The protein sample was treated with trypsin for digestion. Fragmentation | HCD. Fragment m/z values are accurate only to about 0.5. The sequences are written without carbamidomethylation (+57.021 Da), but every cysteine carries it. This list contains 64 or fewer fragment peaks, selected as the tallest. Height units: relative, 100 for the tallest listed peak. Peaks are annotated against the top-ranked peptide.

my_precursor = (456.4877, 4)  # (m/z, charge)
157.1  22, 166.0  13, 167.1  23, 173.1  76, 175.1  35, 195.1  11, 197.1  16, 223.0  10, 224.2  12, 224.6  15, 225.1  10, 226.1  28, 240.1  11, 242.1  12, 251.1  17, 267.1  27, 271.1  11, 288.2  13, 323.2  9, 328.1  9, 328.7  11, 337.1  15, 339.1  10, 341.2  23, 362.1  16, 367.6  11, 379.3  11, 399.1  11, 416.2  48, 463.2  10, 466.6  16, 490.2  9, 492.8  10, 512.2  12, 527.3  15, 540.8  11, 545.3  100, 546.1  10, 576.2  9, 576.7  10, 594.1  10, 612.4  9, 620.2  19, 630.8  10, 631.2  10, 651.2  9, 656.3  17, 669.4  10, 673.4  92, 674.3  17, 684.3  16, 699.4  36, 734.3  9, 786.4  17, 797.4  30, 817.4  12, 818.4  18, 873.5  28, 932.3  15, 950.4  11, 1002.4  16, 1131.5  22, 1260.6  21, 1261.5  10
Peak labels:
175.1	y1 +R
288.2	y2 +L
416.2	y3 +Q
545.3	y4 +E
673.4	y5 +K
786.4	y6 +L
873.5	y7 +S
1002.4	y8 +E
1131.5	y9 +E
1260.6	y10 +E
699.4	y11++ +H
950.4	b8
576.2	b10++ +SL
271.1	y2-NH3
527.3	y4-H2O
656.3	y5-NH3
167.1	b2-H2O
157.1	a2 or y1-H2O
466.6	y11+++ or b8-H2O++
630.8	y10++ or b11-H2O++
1261.5	y10 isotope
Sequence: SPQLHEEESLKEQLR (prob. 99%)
Modifications: none
Mass error: -0.2 ppm
Share of listed intensity explained: 47%
Observed mass: 1821.922 Da
Peptide ends: one end was not made by the enzyme